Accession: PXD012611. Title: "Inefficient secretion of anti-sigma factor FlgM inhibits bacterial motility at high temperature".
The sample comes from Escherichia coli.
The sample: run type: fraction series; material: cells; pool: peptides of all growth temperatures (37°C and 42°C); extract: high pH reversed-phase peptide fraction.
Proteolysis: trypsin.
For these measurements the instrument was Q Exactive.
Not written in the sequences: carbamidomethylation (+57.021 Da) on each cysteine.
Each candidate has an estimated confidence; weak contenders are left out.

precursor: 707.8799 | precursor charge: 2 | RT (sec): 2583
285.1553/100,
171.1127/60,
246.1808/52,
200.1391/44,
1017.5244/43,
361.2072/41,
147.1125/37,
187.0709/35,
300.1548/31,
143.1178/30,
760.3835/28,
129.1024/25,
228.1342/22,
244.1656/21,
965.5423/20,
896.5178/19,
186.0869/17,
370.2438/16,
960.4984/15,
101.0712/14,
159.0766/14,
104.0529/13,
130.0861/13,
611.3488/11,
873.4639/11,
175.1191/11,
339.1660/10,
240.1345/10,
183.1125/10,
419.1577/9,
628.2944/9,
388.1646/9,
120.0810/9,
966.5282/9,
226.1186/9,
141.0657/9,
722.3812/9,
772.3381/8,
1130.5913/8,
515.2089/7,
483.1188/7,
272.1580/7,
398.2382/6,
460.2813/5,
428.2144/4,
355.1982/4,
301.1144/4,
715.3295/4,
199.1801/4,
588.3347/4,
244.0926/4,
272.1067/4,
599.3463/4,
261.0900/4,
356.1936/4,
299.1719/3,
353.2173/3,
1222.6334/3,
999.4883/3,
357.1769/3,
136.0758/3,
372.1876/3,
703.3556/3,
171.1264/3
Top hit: VANLGSLGDQVN(+0.98)VK, 99%
Calculated mass: 1413.7464 Da
Mass error: -0.8 ppm
Intensity explained: 62%
Bond coverage: 11 of 13
Taxon: Escherichia coli
Measured neutral mass: 1413.745 Da
Residues the ladder does not order: V1-A2, Q10-V11
Interpreted peaks:
101.0712,Imm-Q
129.1024,y1-H2O
130.0861,y1-NH3
143.1178,a2
147.1125,y1
171.1127,b2
186.0869,internal-AN
200.1391,internal-NL-CO
228.1342,internal-NL
244.0926,internal-DQ
246.1808,y2
285.1553,b3
299.1719,internal-ANL
301.1144,internal-GDQ
356.1936,internal-ANLG
361.2072,y3
370.2438,a4
372.1876,internal-NLGS
398.2382,b4
588.3347,y5
703.3556,y6
760.3835,y7
873.4639,y8
960.4984,y9
1017.5244,y10